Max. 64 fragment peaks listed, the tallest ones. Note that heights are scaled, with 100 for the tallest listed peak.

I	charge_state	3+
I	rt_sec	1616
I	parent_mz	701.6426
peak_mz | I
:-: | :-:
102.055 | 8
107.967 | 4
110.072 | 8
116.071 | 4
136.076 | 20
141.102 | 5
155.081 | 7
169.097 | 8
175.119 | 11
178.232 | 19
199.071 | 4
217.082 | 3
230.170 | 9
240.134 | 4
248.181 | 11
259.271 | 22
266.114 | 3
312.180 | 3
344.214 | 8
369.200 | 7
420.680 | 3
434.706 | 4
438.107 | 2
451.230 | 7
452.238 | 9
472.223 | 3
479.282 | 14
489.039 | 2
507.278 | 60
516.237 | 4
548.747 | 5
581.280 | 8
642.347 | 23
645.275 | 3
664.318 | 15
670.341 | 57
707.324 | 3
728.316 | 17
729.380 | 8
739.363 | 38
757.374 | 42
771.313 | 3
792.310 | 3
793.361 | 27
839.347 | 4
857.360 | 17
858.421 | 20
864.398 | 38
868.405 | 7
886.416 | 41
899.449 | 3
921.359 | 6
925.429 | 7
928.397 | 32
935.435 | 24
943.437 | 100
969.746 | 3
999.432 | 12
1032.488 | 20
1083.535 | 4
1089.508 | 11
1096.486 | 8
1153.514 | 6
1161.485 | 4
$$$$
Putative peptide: (tmt)-GGYYSEGPAAEM(ox)EM(ox)GHR
How sure: 99%
PTMs: a TMT 6/10/11-plex tag on the N-terminus, oxidation on M12 and oxidation on M14 | Molecular formula: C85[13C]4H132N23[15N]O31S2 | Mass error: +1.1 ppm | Backbone bonds with an ion: 13 of 16 | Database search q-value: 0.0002 | Measured neutral mass: 2101.906 Da
Labelled peaks: 175.119 is y1, 312.180 is y2, 369.200 is y3, 516.237 is y4, 645.275 is y5, 792.310 is y6, 921.359 is y7, 344.214 is b2, 507.278 is b3, 670.341 is b4, 757.374 is b5, 886.416 is b6, 943.437 is b7, 452.238 is y4-CH4SO, 581.280 is y5-CH4SO, 728.316 is y6-CH4SO, 857.360 is y7-CH4SO, 928.397 is y8-CH4SO, 999.432 is y9-CH4SO, 1096.486 is y10-CH4SO, 1153.514 is y11-CH4SO, 739.363 is b5-H2O, 868.405 is b6-H2O, 925.429 is b7-H2O, 479.282 is a3, 642.347 is a4, 729.380 is a5, 858.421 is a6, 141.102 is PA-CO internal, 155.081 is GP internal, 169.097 is PA internal, 199.071 is SE-H2O internal, 217.082 is SE internal, 240.134 is PAA internal, 102.055 is imm(E), 110.072 is imm(H), 136.076 is imm(Y), 230.170 is cleaved tag

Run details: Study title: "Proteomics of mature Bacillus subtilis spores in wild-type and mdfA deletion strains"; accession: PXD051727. Derived from Bacillus subtilis PY79. Sample conditions: strain: PY79; material: mature spores; extract: high pH reversed-phase peptide fraction; fraction: 7. The protein sample was treated with trypsin for digestion. The experiment used Orbitrap Fusion as its mass spectrometer.